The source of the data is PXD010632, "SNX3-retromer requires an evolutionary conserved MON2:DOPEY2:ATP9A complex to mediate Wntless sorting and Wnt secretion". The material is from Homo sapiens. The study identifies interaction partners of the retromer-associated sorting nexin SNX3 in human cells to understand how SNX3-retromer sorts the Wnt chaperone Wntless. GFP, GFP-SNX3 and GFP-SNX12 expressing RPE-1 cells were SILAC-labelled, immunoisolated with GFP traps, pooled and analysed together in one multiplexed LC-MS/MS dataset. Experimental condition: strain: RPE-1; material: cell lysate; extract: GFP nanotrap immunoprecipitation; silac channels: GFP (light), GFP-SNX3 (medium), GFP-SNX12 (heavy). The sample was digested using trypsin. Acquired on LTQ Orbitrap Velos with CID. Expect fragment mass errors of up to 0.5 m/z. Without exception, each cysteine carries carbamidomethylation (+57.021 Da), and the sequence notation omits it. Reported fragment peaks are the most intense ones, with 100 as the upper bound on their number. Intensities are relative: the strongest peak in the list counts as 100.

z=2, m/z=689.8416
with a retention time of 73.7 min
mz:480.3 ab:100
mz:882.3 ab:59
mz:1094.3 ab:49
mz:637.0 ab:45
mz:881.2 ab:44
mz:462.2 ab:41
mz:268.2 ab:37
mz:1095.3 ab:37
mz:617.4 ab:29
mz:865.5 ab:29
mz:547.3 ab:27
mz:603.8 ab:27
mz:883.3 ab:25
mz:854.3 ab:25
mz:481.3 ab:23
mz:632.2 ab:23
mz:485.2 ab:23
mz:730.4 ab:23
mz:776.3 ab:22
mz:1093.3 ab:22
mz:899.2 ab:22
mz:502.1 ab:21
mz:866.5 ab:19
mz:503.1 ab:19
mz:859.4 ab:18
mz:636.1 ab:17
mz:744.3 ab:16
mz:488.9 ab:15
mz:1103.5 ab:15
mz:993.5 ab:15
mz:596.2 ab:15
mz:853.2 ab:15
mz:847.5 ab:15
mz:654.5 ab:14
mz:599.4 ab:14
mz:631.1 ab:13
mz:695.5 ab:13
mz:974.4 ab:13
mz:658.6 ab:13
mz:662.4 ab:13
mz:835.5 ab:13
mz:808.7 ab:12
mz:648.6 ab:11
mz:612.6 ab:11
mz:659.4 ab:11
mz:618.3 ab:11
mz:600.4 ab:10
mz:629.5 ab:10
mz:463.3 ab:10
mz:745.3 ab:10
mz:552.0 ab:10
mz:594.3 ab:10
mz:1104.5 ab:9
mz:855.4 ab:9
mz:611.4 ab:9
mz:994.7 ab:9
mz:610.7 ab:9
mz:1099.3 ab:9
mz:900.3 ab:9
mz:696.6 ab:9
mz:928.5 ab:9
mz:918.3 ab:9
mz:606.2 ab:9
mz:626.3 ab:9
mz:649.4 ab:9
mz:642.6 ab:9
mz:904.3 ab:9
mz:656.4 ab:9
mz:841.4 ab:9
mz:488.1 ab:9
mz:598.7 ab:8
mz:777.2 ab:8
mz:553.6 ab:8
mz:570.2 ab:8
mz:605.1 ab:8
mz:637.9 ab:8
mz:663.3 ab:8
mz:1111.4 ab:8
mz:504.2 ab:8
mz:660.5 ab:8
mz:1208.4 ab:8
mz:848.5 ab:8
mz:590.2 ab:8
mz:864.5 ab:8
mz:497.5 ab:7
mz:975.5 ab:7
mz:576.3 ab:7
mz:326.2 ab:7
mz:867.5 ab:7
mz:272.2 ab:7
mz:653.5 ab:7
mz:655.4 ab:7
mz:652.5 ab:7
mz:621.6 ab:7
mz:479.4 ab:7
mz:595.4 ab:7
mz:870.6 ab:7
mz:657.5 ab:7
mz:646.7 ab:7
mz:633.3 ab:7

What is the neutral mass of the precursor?
It comes to 1377.669 Da, via (m/z − 1.00728) × 2.

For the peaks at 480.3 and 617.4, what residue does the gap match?
It works out to 137.1, which fits histidine (H) (residue mass 137.1).

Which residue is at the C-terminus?
Lysine [K].

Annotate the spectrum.
* 268.2 = y(2)
* 480.3 = y(4)
* 617.4 = y(5)
* 730.4 = y(6)
* 859.4 = y(7)
* 974.4 = y(8)
* 1103.5 = y(9)
* 1111.4 = b(9)
* 841.4 = y(7)-18
* 502.1 = b(4)-18
* 632.2 = b(5)-17
* 744.3 = b(6)-18
* 882.3 = b(7)-17
* 481.3 = y(4)+i
* 618.3 = y(5)+i
* 633.3 = b(5)-17+i
* 883.3 = b(7)-17+i
* 975.5 = y(8)+i
* 1104.5 = y(9)+i

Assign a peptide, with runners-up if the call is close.
QFEDELHPDLK[Label:13C(6)15N(2)]
Conf.: 0.99
Competing matches: none in contention

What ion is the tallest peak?
The peak at m/z 480.3 is assigned to y(4), which represents the last 4 residues (PDLK), charge 1+.